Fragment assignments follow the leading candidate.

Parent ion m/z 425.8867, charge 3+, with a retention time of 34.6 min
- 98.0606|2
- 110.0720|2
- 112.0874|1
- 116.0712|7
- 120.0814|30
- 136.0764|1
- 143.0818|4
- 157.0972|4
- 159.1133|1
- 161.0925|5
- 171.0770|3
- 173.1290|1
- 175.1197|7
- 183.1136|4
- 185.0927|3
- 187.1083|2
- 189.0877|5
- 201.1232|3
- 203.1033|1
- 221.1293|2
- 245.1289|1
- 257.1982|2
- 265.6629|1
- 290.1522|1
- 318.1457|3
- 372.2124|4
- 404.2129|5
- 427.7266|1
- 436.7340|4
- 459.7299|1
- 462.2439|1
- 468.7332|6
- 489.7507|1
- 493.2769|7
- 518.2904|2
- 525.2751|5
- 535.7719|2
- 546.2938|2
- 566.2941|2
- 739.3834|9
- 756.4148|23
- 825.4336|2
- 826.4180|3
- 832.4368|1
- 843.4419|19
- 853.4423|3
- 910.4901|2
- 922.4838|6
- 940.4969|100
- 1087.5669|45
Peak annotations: [(175.1197, "y1 +R"), (265.6629, "y4++ +AQR"), (756.4148, "y6 +PE"), (843.4419, "y7 +S"), (940.4969, "y8 +P"), (1087.5669, "y9 +F"), (189.0877, "b2 +ST"), (739.3834, "y6-NH3"), (825.4336, "y7-H2O"), (826.4180, "y7-NH3"), (922.4838, "y8-H2O"), (462.2439, "y8-NH3++"), (535.7719, "y9-NH3++"), (171.0770, "b2-H2O"), (318.1457, "b3-H2O"), (161.0925, "a2"), (157.0972, "int(PS-CO)"), (185.0927, "int(PS)"), (245.1289, "int(FP)"), (112.0874, "immonium R-NH3"), (120.0814, "immonium F")]
Shortlist:
#1 STFPSPEAQRR	99%
Modified residues: none
Elemental formula: C54H86N18O18
Monoisotopic mass: 1274.6367 Da
Mass error: +1.2 ppm
Bond coverage: 6 of 10
Taxon: Homo sapiens

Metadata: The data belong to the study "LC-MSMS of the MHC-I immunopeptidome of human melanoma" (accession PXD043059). The sample under study is from Homo sapiens. Sample details: extract: MHC class I immunoprecipitated peptides. Take into account that no protease digestion was applied to these peptides. Source instrument: orbitrap.